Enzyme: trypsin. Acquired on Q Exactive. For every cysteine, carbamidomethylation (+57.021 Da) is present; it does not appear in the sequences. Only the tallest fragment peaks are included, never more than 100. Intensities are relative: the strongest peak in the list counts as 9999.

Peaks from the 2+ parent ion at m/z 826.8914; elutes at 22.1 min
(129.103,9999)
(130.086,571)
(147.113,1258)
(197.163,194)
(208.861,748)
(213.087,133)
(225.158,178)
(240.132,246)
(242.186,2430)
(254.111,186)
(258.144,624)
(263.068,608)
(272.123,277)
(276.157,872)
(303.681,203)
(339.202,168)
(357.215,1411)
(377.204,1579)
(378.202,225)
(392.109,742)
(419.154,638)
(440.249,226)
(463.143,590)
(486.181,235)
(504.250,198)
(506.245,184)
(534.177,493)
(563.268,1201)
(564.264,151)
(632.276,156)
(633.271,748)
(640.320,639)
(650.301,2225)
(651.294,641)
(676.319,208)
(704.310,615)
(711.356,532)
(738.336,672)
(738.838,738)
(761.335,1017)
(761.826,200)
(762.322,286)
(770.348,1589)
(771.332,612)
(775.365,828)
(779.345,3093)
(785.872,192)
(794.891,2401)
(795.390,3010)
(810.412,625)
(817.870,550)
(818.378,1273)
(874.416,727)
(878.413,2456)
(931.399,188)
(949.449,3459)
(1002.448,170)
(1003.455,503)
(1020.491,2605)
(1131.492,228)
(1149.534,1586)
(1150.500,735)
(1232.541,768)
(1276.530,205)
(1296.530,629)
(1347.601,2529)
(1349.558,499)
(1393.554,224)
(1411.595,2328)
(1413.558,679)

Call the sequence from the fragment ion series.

The precursor has m/z 826.8914 and charge 2+, which gives a neutral mass of 1651.768 Da.

The y-ion series, read from the C-terminus, with a start of 19.018 (water plus a proton):
y1 147.113: +128.095 = K
y2 276.157: +129.044 = E
y3 377.204: +101.047 = T
y4 506.245: +129.041 = E
y5 563.268: +57.023 = G
y6 650.301: +87.033 = S
y7 779.345: +129.044 = E
y8 878.413: +99.068 = V
y9 949.449: +71.036 = A
y10 1020.491: +71.042 = A
y11 1149.534: +129.043 = E
y13 1411.595: +262.061 = a gap that may be D + M(+15.99), or M + M (this step gives no order)
End of the y ladder to MH+: 241.18 = a gap that may be K + L/I (this step gives no order)

The b ions, taken from the N-terminus, build up from a proton (1.007):
b2 242.186: +241.179 = a gap that may be K + L/I (this step gives no order)
b3 357.215: +115.029 = D
b4 504.250: +147.035 = M(+15.99)
b? 775.365: +271.115 = a gap that may be D + R (this step gives no order)

What the steps support is [241.179]DM(+15.99)EAAVESGETEK; they leave the rest open.

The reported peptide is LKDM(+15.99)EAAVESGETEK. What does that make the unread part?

LK accounts for the 241.179 gap (calc. 241.179).
Its calculated mass is 1651.761 Da, and the precursor gives 1651.768.

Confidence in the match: secure, 99%
Peak identities:
| m/z | ion |
|---|---|
| 147.113 | y1 |
| 276.157 | y2 |
| 377.204 | y3 |
| 506.245 | y4 |
| 563.268 | y5 |
| 650.301 | y6 |
| 779.345 | y7 |
| 878.413 | y8 |
| 949.449 | y9 |
| 1020.491 | y10 |
| 1149.534 | y11 |
| 1411.595 | y13 |
| 770.348 | y14^2 |
| 242.186 | b2 |
| 357.215 | b3 |
| 504.250 | b4 |
| 775.365 | b7 |
| 129.103 | y1-18 |
| 130.086 | y1-17 |
| 258.144 | y2-18 |
| 633.271 | y6-17 |
| 761.335 | y7-18 |
| 762.322 | y7-17 |
| 1003.455 | y10-17 |
| 1347.601 | y13-64 |
| 225.158 | b2-17 |
| 339.202 | b3-18 |
| 440.249 | b4-64 |
| 794.891 | parent-64^2 |
| 818.378 | parent-17^2 |
| 272.123 | int(EAA) |
| 795.390 | parent-64^2 13C |